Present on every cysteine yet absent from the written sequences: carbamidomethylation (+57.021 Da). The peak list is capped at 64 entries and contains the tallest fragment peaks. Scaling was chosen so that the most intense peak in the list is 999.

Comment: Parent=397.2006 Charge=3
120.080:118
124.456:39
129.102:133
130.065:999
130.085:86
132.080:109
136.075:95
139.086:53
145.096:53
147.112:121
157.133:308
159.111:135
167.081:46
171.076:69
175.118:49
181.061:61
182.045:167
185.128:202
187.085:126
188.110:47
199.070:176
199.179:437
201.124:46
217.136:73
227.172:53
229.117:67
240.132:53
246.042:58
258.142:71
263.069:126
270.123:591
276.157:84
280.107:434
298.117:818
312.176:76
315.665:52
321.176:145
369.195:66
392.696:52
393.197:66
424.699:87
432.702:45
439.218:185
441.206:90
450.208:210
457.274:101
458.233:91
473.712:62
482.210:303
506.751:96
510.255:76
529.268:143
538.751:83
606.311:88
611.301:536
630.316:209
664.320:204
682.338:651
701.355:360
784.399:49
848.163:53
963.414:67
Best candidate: LLDM[Oxidation]ATAHSSK
Certainty: 99%
Lower-ranked matches: none in contention
Modified residues: oxidation on M4
Precursor error: -0.8 ppm
Explained intensity: 27%
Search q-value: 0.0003
Taxon: Caenorhabditis elegans
Precursor neutral mass: 1188.580 Da
Residues whose order the peaks leave open: none
Interpreted peaks: 199.179 = a2; 701.355 = y7; 482.210 = y9++; 450.208 = y9-CH4SO++; 630.316 = y6; 321.176 = y3; 529.268 = y5; 129.102 = y1-H2O; 147.112 = y1; 506.751 = y10-CH4SO++; 458.233 = y4; 441.206 = y4-NH3; 424.699 = y8++; 130.085 = y1-NH3; 538.751 = y10++; 963.414 = y9; 227.172 = b2; 315.665 = y6++; 392.696 = y8-CH4SO++

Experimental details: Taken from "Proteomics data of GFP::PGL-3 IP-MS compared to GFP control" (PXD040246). Sample organism: Caenorhabditis elegans. Sample details: material: embryos; treatment: heat stress (26 °C); extract: GFP-Trap immunoprecipitation. Proteolysis: trypsin. The spectra come from Orbitrap Exploris 480, and fragmentation was by HCD.